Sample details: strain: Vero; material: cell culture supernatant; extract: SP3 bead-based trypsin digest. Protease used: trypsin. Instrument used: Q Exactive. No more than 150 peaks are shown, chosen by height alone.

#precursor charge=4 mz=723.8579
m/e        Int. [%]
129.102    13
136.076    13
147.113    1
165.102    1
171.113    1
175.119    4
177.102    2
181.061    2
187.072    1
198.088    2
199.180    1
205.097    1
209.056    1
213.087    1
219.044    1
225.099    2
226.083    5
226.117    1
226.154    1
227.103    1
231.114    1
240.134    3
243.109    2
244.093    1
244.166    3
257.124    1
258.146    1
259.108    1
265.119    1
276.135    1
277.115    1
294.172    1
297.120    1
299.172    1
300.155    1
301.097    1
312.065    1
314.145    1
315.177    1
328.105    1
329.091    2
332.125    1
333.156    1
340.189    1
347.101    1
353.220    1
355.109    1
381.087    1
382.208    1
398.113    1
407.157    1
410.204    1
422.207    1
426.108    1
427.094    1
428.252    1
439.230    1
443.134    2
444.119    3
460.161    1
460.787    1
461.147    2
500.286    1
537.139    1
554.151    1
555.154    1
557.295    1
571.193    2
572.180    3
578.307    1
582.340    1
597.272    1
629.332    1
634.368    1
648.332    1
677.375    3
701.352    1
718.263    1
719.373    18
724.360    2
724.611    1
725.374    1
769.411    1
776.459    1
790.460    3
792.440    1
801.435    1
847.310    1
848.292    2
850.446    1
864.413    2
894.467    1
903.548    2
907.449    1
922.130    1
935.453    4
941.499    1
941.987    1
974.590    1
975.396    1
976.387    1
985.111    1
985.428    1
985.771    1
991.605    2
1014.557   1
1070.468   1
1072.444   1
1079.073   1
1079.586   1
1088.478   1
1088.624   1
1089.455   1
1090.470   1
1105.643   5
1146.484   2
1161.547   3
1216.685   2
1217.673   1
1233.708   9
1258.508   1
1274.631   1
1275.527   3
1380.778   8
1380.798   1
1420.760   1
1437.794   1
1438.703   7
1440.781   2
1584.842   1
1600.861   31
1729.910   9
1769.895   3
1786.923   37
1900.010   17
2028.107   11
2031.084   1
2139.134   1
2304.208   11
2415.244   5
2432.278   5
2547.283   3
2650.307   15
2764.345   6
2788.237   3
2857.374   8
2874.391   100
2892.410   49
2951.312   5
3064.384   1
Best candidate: QNCDQFEKLGEYGFQNALIVRYTR - confident, 99%
Monoisotopic mass: 2891.4025 Da
Precursor mass error: +0.0 ppm
Explained intensity: 59%
Cleavages seen: 19 of 23
Source protein: Albumin (ALB, P02769)
Position in protein: 413-436
Measured neutral mass: 2891.402 Da
Matched peaks: 175.119 [y1] | 439.230 [y3] | 460.787 [y7^2] | 991.605 [y8] | 1105.643 [y9] | 1233.708 [y10] | 1380.778 [y11] | 1437.794 [y12] | 1600.861 [y13] | 1729.910 [y14] | 1786.923 [y15] | 1900.010 [y16] | 2028.107 [y17] | 1014.557 [y17^2] | 1079.073 [y18^2] | 2304.208 [y19] | 2432.278 [y20] | 2547.283 [y21] | 2650.307 [y22] | 2764.345 [y23] | 922.130 [y23^3] | 243.109 [b2] | 461.147 [b4] | 422.207 [y3-17] | 578.307 [y4-17] | 677.375 [y5-17] | 790.460 [y6-17] | 903.548 [y7-17] | 1088.624 [y9-17] | 1216.685 [y10-17] | 1420.760 [y12-17] | 1769.895 [y15-17] | 941.499 [y16-18^2] | 941.987 [y16-17^2] | 2139.134 [y18-18] | 2415.244 [y20-17] | 225.099 [b2-18] | 226.083 [b2-17] | 328.105 [b3-18] | 329.091 [b3-17] | 443.134 [b4-18] | 444.119 [b4-17] | 571.193 [b5-18] | 572.180 [b5-17] | 718.263 [b6-18] | 847.310 [b7-18] | 848.292 [b7-17] | 975.396 [b8-18] | 976.387 [b8-17] | 1088.478 [b9-18] | 1146.484 [b10-17] | 1275.527 [b11-17] | 2892.410 [precursor] | 171.113 [internal LG] | 177.102 [internal GF-28] | 187.072 [internal GE] | 205.097 [internal GF] | 219.044 [internal CD] | 240.134 [internal EK-18] | 244.093 [internal DQ] | 258.146 [internal EK] | 265.119 [internal YT] | 276.135 [internal QF] | 299.172 [internal NAL] | 300.155 [internal LGE] | 314.145 [internal QNA] | 333.156 [internal GFQ] | 347.101 [internal CDQ] | 407.157 [internal GEYG] | 428.252 [internal EKLG] | 136.076 [imm(Y)]